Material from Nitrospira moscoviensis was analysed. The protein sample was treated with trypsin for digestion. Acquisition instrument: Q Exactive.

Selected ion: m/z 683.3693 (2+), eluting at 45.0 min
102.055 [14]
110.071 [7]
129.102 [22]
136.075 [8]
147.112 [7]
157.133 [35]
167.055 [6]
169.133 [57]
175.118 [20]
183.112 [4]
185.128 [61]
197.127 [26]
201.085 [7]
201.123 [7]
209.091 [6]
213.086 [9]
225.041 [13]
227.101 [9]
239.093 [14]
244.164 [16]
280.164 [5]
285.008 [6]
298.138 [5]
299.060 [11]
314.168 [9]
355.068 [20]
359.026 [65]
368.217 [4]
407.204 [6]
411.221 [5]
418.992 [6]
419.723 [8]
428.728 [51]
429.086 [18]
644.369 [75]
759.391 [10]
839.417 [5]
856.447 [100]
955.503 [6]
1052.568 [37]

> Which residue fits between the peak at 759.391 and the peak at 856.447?
The residue matching the gap of 97.056 is proline (P), residue mass 97.053.

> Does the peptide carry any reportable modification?
No.

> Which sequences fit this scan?
1. LAEPVPDGPTTIR: 99%

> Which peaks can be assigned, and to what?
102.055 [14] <Imm-E>
110.071 [7] <?>
129.102 [22] <?>
136.075 [8] <?>
147.112 [7] <?>
157.133 [35] <a2>
167.055 [6] <?>
169.133 [57] <int. PV-28>
175.118 [20] <y1>
183.112 [4] <?>
185.128 [61] <b2>
197.127 [26] <int. PV>
201.085 [7] <int. AE>
201.123 [7] <?>
209.091 [6] <int. EP-18>
213.086 [9] <int. PD>
225.041 [13] <?>
227.101 [9] <int. EP>
239.093 [14] <?>
244.164 [16] <?>
280.164 [5] <?>
285.008 [6] <?>
298.138 [5] <int. AEP>
299.060 [11] <?>
314.168 [9] <b3>
355.068 [20] <?>
359.026 [65] <?>
368.217 [4] <?>
407.204 [6] <?>
411.221 [5] <b4>
418.992 [6] <?>
419.723 [8] <y8-18(2+)>
428.728 [51] <y8(2+)>
429.086 [18] <?>
644.369 [75] <y6>
759.391 [10] <y7>
839.417 [5] <y8-17>
856.447 [100] <y8>
955.503 [6] <?>
1052.568 [37] <y10>

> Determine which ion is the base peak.
The ion observed at m/z 856.447 is y8. It represents the last 8 residues (PDGPTTIR), charge 1+.

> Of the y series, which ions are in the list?
y1, y6, y7, y8 and y10.

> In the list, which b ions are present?
b2, b3 and b4.